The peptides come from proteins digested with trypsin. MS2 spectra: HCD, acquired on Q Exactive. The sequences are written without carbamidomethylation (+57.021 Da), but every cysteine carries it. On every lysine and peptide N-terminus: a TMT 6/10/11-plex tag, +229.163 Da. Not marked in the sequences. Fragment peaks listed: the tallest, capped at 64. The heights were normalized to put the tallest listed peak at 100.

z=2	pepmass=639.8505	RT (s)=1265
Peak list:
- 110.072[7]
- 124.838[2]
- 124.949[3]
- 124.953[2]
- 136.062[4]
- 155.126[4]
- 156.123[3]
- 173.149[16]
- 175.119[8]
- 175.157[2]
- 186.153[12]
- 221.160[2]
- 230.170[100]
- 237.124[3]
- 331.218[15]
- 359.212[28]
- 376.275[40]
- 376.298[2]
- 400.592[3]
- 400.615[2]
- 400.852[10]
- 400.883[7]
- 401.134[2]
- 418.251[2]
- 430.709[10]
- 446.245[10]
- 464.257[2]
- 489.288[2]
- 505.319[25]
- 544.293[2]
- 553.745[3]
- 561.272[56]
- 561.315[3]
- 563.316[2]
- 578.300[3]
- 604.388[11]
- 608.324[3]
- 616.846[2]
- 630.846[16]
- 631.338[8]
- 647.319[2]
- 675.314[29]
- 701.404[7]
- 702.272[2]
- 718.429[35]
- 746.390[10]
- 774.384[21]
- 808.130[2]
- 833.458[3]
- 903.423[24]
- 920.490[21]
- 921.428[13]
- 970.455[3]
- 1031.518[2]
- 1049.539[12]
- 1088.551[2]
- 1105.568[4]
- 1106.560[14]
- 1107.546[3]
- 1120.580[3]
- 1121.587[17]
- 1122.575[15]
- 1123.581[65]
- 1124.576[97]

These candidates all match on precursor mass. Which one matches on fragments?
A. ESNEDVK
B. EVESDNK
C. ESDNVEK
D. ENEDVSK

C, ESDNVEK.

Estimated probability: 99%
Assigned peaks:
m/z 376.28: y1+
m/z 505.32: y2+
m/z 604.39: y3+
m/z 718.43: y4+
m/z 833.46: y5+
m/z 920.49: y6+
m/z 359.21: b1+
m/z 446.25: b2+
m/z 561.27: b3+
m/z 675.31: b4+
m/z 774.38: b5+
m/z 903.42: b6+
m/z 701.40: y4-NH3+
m/z 331.22: a1+
m/z 418.25: a2+
m/z 647.32: a4+
m/z 746.39: a5+
m/z 630.85: parent-H2O++
m/z 631.34: parent-NH3++
m/z 230.17: whole tag